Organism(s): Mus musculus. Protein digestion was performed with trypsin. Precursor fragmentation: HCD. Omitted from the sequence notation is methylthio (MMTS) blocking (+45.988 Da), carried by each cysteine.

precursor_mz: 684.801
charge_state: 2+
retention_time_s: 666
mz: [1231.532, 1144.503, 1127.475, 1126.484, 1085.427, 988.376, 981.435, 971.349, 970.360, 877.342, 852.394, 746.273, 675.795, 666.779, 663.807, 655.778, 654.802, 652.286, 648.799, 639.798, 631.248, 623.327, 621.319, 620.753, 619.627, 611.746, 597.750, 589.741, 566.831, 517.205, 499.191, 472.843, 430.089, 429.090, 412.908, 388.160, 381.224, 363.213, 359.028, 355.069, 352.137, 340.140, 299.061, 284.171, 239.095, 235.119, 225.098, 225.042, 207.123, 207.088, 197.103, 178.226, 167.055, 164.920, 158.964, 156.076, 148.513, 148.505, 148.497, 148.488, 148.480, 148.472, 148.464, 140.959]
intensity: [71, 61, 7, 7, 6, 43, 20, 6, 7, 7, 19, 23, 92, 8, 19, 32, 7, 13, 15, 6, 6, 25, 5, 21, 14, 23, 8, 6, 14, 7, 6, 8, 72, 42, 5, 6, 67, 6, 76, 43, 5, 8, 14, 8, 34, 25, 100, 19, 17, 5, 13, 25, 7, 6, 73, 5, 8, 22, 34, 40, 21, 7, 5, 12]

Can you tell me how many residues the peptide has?
Number of residues: 12.

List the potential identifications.
HSYENDGGQPHK
Match probability: 99%

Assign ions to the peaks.
197.10 is a2, 207.09 is b2-H2O, 207.12 is int PH-CO, 225.10 is b2, 235.12 is int PH, 284.17 is y2, 363.21 is y3-H2O, 381.22 is y3, 388.16 is b3, 499.19 is b4-H2O, 517.21 is b4, 611.75 is b11++, 623.33 is y6, 631.25 is b5, 675.80 is p-H2O++, 746.27 is b6, 852.39 is y8, 970.36 is b9-H2O, 971.35 is b9-NH3, 981.44 is y9, 988.38 is b9, 1085.43 is b10, 1126.48 is y10-H2O, 1127.48 is y10-NH3, 1144.50 is y10, 1231.53 is y11

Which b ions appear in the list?
b2, b3, b4, b5, b6, b9, b10 and b11.

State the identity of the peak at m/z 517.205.
The peak at m/z 517.205 is the ion b4, which here means the first 4 residues (HSYE), charge 1+.

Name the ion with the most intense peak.
The peak at m/z 225.098 belongs to b2, i.e. the first 2 residues (HS), charge 1+.

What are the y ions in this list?
y2, y3, y6, y8, y9, y10 and y11.